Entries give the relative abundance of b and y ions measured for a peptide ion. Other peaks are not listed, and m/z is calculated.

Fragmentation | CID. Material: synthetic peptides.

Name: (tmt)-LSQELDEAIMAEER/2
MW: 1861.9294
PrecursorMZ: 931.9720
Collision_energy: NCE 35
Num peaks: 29
304.162 17 y2
343.254 23 b1
430.286 15 b2
433.204 2 y3
504.241 8 y4
532.240 1 y9++
558.345 21 b3
588.782 3 y10++
635.282 17 y5
687.387 47 b4
717.332 3 y12++
748.366 10 y6
760.849 1 y13++
800.472 25 b5
819.403 36 y7
915.498 100 b6
948.445 98 y8
1044.541 35 b7
1063.472 24 y9
1115.578 40 b8
1176.557 33 y10
1228.662 36 b9
1305.599 19 y11
1359.703 17 b10
1430.740 11 b11
1433.658 7 y12
1520.690 43 y13
1559.782 21 b12
1688.825 16 b13

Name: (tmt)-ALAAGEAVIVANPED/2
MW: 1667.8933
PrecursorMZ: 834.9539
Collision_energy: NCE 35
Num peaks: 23
301.207 2 b1
360.140 71 y3
414.291 3 b2
474.183 34 y4
485.328 4 b3
545.220 26 y5
556.366 4 b4
613.387 2 b5
644.289 72 y6
742.430 6 b6
757.373 39 y7
813.467 20 b7
856.441 4 y8
912.535 50 b8
927.478 4 y9
1025.619 100 b9
1113.542 2 y11
1124.688 68 b10
1184.579 4 y12
1195.725 57 b11
1255.616 2 y13
1309.768 82 b12
1368.701 1 y14

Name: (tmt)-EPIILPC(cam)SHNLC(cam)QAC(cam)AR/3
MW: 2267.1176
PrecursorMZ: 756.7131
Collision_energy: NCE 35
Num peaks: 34
246.156 2 y2
359.213 26 b1
406.187 5 y3
456.266 3 b2
477.224 9 y4
565.253 19 y9++
569.350 21 b3
605.282 11 y5
608.769 13 y10++
638.850 13 b9++
682.434 68 b4
688.784 4 y11++
695.871 50 b10++
737.311 80 y12++
765.313 28 y6
793.853 7 y13++
795.518 100 b5
832.429 7 b12++
850.395 5 y14++
878.397 39 y7
892.570 1 b6
896.458 12 b13++
906.937 1 y15++
931.976 12 b14++
955.463 44 y16++
992.440 49 y8
1011.992 7 b15++
1047.510 7 b16++
1052.601 9 b7
1129.499 9 y9
1139.633 11 b8
1216.531 8 y10
1376.562 3 y11
1473.614 18 y12

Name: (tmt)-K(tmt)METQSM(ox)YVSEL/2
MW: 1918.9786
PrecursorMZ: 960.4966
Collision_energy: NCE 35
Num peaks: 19
582.328 7 b6++
587.428 5 b1
610.308 3 y5
655.846 27 b7++
718.469 3 b2
737.378 71 b8++
757.344 2 y6
786.912 100 b9++
830.428 38 b10++
844.376 1 y7
847.511 12 b3
894.949 74 b11++
948.559 2 b4
1073.482 1 y9
1076.617 10 b5
1163.649 5 b6
1310.685 5 b7
1473.748 3 b8
1572.817 2 b9

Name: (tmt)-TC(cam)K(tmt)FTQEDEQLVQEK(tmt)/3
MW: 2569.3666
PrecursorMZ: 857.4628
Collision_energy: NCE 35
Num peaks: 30
331.218 1 b1
376.276 14 y1
487.298 2 y6++
498.291 3 b4++
505.318 11 y2
548.815 5 b5++
612.844 8 b6++
633.377 32 y3
677.365 40 b7++
732.445 37 y4
734.879 100 b8++
799.400 35 b9++
845.529 15 y5
863.430 48 b10++
919.972 65 b11++
969.506 43 b12++
973.588 8 y6
995.575 2 b4
1033.535 15 b13++
1040.570 2 y13++
1096.623 3 b5
1098.056 14 b14++
1102.631 19 y7
1120.585 4 y14++
1217.657 5 y8
1224.681 2 b6
1346.700 2 y9
1353.724 2 b7
1468.751 2 b8
1597.793 1 b9

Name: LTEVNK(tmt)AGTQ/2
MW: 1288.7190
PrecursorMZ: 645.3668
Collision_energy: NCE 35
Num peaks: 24
215.139 2 b2
248.124 15 y2
305.146 13 y3
344.182 12 b3
367.224 3 y5++
376.183 24 y4
424.245 3 y6++
443.250 17 b4
457.779 5 b6++
473.780 15 y7++
493.298 14 b7++
521.808 10 b8++
538.301 28 y8++
557.293 16 b5
572.332 63 b9++
588.825 11 y9++
733.441 29 y5
847.484 74 y6
914.551 100 b6
946.552 21 y7
985.588 69 b7
1042.609 27 b8
1075.594 6 y8
1143.657 34 b9

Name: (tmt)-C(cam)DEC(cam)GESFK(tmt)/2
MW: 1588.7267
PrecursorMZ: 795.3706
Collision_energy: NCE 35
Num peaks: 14
376.276 30 y1
390.201 21 b1
505.228 100 b2
523.344 21 y2
610.376 71 y3
634.270 37 b3
739.419 9 y4
851.323 12 b5
956.471 46 y6
980.365 66 b6
1067.397 40 b7
1085.513 89 y7
1200.540 34 y8
1214.466 16 b8

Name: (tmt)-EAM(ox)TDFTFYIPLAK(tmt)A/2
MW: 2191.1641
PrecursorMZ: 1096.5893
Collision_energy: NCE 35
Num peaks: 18
430.250 5 b2
447.313 5 y2
518.350 10 y3
728.487 100 y5
793.360 19 b5
841.571 19 y6
940.428 10 b6
1004.634 19 y7
1041.476 10 b7
1052.065 24 b14++
1151.703 14 y8
1188.544 10 b8
1252.750 10 y9
1351.608 19 b9
1399.819 33 y10
1464.692 38 b10
1514.846 5 y11
1615.893 5 y12

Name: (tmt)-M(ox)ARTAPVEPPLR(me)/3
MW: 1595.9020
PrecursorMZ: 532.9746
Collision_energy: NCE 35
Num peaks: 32
189.135 18 y1
248.666 4 y4++
302.219 6 y2
302.676 3 b3++
313.187 2 y5++
353.199 6 b4++
362.721 3 y6++
377.206 15 b1
388.718 10 b5++
399.271 4 y3
411.248 19 y7++
437.244 2 b6++
446.766 10 y8++
448.243 19 b2
486.779 16 b7++
496.324 100 y4
497.290 60 y9++
551.300 75 b8++
575.341 10 y10++
599.826 14 b9++
604.344 5 b3
625.367 100 y5
648.353 11 b10++
704.895 24 b11++
705.392 62 b4
724.435 24 y6
776.429 3 b5
821.488 18 y7
892.525 6 y8
972.550 1 b7
993.573 4 y9
1101.592 6 b8

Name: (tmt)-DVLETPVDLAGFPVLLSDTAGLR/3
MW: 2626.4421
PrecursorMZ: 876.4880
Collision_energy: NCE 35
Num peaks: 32
288.203 1 y2
345.224 13 y3
416.262 5 y4
444.266 2 b2
473.272 2 y9++
517.309 11 y5
557.350 9 b3
571.332 25 y11++
632.336 37 y6
644.867 6 y12++
673.377 8 y13++
686.392 15 b4
719.368 56 y7
765.438 5 y15++
787.440 31 b5
822.951 3 y16++
832.452 29 y8
884.493 2 b6
945.536 18 y9
971.536 1 y19++
983.561 9 b7
1044.605 6 y10
1098.588 9 b8
1141.658 100 y11
1142.133 48 y22++
1211.672 6 b9
1282.709 12 b10
1288.726 6 y12
1339.731 16 b11
1345.747 19 y13
1416.785 6 y14
1486.799 51 b12

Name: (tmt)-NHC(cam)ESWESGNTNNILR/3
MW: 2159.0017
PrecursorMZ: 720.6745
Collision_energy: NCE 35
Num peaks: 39
288.203 12 y2
321.155 6 b3++
344.213 6 b1
385.676 26 b4++
401.287 6 y3
429.192 35 b5++
481.272 19 b2
494.762 3 y9++
515.330 10 y4
522.232 30 b6++
559.283 2 y10++
586.753 100 b7++
629.373 23 y5
630.269 67 b8++
641.303 10 b3
652.323 10 y11++
658.780 16 b9++
695.839 6 y12++
730.421 22 y6
760.360 1 y13++
766.325 16 b11++
770.345 19 b4
823.347 10 b12++
840.376 7 y14++
844.464 27 y7
857.377 22 b5
880.368 19 b13++
901.485 47 y8
908.905 3 y15++
936.910 38 b14++
988.517 84 y9
993.452 26 b15++
1043.457 12 b6
1117.560 29 y10
1172.499 9 b7
1259.531 1 b8
1303.639 4 y11
1316.553 1 b9
1390.671 4 y12

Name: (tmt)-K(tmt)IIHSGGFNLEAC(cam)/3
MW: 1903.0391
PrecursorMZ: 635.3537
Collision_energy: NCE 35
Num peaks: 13
179.048 1 y1
250.086 9 y2
379.128 1 y3
475.831 2 b4++
546.232 6 y10++
547.858 1 b6++
576.369 69 b7++
649.903 4 b8++
706.924 15 b9++
763.466 25 b10++
813.596 2 b3
827.988 55 b11++
863.506 100 b12++